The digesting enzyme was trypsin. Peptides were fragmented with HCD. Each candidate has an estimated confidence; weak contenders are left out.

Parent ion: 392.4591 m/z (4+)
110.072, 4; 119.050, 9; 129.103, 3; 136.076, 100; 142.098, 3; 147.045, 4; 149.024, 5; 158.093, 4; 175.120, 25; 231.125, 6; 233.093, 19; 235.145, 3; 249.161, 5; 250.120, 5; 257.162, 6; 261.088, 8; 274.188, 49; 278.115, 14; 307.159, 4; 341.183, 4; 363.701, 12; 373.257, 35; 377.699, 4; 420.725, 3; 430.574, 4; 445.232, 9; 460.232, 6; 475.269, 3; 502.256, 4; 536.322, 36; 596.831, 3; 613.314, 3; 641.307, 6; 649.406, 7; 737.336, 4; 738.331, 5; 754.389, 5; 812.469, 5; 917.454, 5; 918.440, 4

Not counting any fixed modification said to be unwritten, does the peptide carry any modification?
No reportable modification.

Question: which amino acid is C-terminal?
Arginine, written R.

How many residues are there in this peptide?
The peptide has 12 residues.

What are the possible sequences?
YNPDKHYIYVVR, probability 99%

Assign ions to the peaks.
110.072 imm. H
136.076 imm. Y
158.093 y1-NH3
175.120 y1
250.120 a2
257.162 y2-NH3
261.088 b2-NH3
274.188 y2
278.115 b2
341.183 int(PDK)
373.257 y3
430.574 y10+++
475.269 y7++
536.322 y4
596.831 y9++
641.307 int(PDKHY)
649.406 y5
737.336 b6-H2O
738.331 b6-NH3
754.389 int(PDKHYI)
812.469 y6

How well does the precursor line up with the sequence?
The error is +5.2 ppm, given a calculated m/z of 392.4570.

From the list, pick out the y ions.
y1, y2, y3, y4, y5, y6, y7, y9 and y10.